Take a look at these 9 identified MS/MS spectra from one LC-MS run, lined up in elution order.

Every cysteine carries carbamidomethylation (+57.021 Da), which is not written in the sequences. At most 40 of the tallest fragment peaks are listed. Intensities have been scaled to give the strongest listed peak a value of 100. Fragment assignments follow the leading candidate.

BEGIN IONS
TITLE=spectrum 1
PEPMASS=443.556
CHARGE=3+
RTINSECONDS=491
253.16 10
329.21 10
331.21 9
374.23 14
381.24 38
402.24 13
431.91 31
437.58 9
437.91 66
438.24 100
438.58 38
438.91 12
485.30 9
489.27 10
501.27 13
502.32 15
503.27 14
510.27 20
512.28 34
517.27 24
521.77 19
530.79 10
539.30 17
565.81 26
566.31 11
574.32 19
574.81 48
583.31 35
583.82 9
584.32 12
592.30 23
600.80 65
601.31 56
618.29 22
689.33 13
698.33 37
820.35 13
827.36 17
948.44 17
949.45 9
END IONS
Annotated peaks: 253.16 y2; 381.24 y3; 512.28 y4; 583.31 y5; 698.33 y6; 827.36 y7; 521.77 y9++; 600.80 y11++; 374.23 b4; 502.32 b5; 948.44 b9; 574.32 b11++; 566.31 y5-NH3; 485.30 b5-NH3; 437.91 precursor-H2O+++; 949.45 b9 iso1
Hits:
* KGTSKEDAMKAY [0.99]
PTMs: none
Organism: Homo sapiens

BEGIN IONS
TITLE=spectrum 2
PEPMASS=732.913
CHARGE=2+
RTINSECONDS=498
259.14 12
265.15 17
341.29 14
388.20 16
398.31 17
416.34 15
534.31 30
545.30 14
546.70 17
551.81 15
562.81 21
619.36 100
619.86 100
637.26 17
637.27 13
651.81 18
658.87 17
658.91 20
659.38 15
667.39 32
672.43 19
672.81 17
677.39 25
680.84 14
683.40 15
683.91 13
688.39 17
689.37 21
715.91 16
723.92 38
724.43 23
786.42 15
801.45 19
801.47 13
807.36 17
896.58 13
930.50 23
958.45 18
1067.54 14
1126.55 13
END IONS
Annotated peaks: 416.34 y3; 672.43 y5; 801.45 y6; 930.50 y7; 1067.54 y8; 534.31 y8++; 562.81 y9++; 619.36 y10++; 683.40 y11++; 341.29 b3; 398.31 b4; 667.39 b11++; 723.92 precursor-H2O++
Hits:
* VKLGHEEQQKRL [0.99]
PTMs: none
Organism: Homo sapiens

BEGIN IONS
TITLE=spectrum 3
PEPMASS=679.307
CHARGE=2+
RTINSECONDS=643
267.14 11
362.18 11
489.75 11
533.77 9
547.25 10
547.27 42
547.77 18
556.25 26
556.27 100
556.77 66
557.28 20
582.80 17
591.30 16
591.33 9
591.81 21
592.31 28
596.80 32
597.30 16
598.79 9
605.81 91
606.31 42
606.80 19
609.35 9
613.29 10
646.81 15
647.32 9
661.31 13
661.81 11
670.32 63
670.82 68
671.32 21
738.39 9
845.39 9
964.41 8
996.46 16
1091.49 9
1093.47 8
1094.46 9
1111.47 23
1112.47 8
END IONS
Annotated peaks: 362.18 y3; 1091.49 y9; 267.14 b2; 609.35 b5; 738.39 b6; 996.46 b8; 1111.47 b9; 556.27 b9++; 591.30 b5-H2O; 592.31 b5-NH3; 1093.47 b9-H2O; 1094.46 b9-NH3; 605.81 b10++ or y10-H2O++; 670.32 precursor-H2O++; 1112.47 b9 iso1
Hits:
* EHTKIEEEDVE [0.99]
PTMs: none
Organism: Homo sapiens

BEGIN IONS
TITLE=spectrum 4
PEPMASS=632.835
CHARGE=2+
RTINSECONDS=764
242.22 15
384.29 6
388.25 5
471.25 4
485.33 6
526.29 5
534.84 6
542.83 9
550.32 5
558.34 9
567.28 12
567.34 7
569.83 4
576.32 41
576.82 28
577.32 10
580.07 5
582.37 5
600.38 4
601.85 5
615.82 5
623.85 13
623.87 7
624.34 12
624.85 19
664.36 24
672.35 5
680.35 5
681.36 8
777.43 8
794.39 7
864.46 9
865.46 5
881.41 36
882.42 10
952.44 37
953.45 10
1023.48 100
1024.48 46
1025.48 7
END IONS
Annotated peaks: 567.28 y4; 794.39 y6; 881.41 y7; 952.44 y8; 1023.48 y9; 576.32 y10++; 242.22 b2; 384.29 b4; 471.25 b5; 485.33 b9++; 550.32 y4-NH3; 777.43 y6-NH3; 864.46 y7-NH3; 681.36 b7-NH3; 623.85 precursor-H2O++; 865.46 y7-NH3 iso1; 882.42 y7 iso1; 953.45 y8 iso1; 1024.48 y9 iso1
Hits:
* LKAASNLRDNY [0.99]
PTMs: none
Organism: Homo sapiens

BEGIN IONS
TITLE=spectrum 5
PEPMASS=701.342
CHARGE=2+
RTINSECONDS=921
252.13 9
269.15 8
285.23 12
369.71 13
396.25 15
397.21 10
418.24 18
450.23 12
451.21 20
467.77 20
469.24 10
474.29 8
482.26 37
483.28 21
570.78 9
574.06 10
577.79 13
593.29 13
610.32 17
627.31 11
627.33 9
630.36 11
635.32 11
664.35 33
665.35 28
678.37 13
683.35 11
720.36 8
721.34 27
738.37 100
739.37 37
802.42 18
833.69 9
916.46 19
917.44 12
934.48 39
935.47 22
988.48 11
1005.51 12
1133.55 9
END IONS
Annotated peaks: 269.15 y2; 397.21 y3; 664.35 y6; 482.26 b4; 610.32 b5; 738.37 b6; 934.48 b8; 1005.51 b9; 1133.55 b10; 252.13 y2-NH3; 450.23 y4-H2O; 451.21 y4-NH3; 593.29 b5-NH3; 720.36 b6-H2O; 721.34 b6-NH3; 916.46 b8-H2O; 988.48 b9-NH3; 739.37 b6 iso1; 935.47 b8 iso1
Hits:
* QQPQQQPVAQSY [0.99]
PTMs: none
Organism: Homo sapiens

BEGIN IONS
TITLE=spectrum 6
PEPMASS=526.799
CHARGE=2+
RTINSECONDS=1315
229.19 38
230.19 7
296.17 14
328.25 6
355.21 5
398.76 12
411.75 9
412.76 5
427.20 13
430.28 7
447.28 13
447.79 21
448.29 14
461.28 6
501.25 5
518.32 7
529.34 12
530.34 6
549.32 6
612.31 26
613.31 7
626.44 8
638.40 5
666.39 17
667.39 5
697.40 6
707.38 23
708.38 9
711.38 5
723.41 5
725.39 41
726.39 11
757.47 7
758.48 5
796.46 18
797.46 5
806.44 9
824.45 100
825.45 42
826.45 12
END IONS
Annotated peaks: 229.19 y2; 328.25 y3; 626.44 y6; 757.47 y7; 447.79 y8++; 296.17 b3; 427.20 b4; 612.31 b6; 725.39 b7; 824.45 b8; 707.38 b7-H2O; 806.44 b8-H2O; 697.40 a7; 796.46 a8; 613.31 b6 iso1; 726.39 b7 iso1; 825.45 b8 iso1
Hits:
* TGHMGKLVPL [0.99]
PTMs: none
Organism: Homo sapiens

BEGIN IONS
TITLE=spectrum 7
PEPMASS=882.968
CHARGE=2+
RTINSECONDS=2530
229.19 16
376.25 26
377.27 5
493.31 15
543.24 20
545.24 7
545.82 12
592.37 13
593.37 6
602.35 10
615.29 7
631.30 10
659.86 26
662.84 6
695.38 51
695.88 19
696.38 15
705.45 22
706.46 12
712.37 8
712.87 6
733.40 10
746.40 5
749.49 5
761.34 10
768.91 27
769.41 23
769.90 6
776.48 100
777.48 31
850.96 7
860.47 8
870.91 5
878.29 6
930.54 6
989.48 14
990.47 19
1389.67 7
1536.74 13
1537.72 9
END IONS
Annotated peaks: 229.19 y2; 376.25 y3; 989.48 y9; 493.31 b4; 592.37 b5; 705.45 b6; 776.48 b7; 930.54 b9; 545.82 b10++; 602.35 b11++; 659.86 b12++; 1389.67 b13; 695.38 b13++; 1536.74 b14; 768.91 b14++; 545.24 y5-NH3; 377.27 y3 iso1; 593.37 b5 iso1; 706.46 b6 iso1; 777.48 b7 iso1; 1537.72 b14 iso1
Hits:
* LIHEVLAPGCLDAFPL [0.99]
PTMs: only the fixed ones
Organism: Homo sapiens

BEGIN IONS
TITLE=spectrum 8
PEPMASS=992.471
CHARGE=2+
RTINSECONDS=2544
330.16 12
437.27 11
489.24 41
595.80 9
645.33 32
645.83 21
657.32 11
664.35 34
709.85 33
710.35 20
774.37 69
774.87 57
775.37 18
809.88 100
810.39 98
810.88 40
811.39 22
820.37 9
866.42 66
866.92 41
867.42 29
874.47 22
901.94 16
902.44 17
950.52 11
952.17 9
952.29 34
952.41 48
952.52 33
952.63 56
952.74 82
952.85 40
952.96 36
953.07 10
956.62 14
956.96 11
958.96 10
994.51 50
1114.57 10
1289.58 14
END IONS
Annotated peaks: 437.27 y4; 489.24 b5; 657.32 b7; 820.37 b8; 1289.58 b12
Hits:
* AAAQM[Oxidation]PAYQELVEEAIAY [0.90]
PTMs: oxidation on M5
Organism: Homo sapiens

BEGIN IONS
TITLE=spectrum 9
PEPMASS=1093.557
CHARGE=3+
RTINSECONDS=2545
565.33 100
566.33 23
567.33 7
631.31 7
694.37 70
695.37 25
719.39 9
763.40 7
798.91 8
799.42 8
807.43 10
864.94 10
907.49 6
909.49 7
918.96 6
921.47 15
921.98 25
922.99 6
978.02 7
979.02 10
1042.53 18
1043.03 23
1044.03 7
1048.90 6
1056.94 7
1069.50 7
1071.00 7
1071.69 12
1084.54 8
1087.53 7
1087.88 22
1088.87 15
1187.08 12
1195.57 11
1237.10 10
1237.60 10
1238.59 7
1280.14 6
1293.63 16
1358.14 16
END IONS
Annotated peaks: 565.33 y6; 694.37 y7; 807.43 y8; 1195.57 y12; 719.39 y14++; 918.96 y18++; 864.94 b17++; 921.47 b18++; 978.02 b19++; 1043.03 b20++; 1237.10 b24++; 1293.63 b25++; 1358.14 b26++; 1237.60 y24-H2O++; 798.91 b16-H2O++; 1087.88 precursor-H2O+++; 566.33 y6 iso1; 695.37 y7 iso1
Hits:
* TLTAAAEEEKVLGETANILETGETLEPAGAHL [0.90]
PTMs: none
Organism: Homo sapiens

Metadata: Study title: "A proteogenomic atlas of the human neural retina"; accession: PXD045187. Taxon: Homo sapiens. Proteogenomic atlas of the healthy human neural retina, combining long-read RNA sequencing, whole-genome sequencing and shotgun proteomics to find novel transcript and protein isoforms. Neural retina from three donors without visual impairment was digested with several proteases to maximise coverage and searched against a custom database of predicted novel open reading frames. Protease used: chymotrypsin. Mass spectrometer used: timsTOF Pro 2. Fragments were measured at unit resolution, so match them within 0.5 m/z.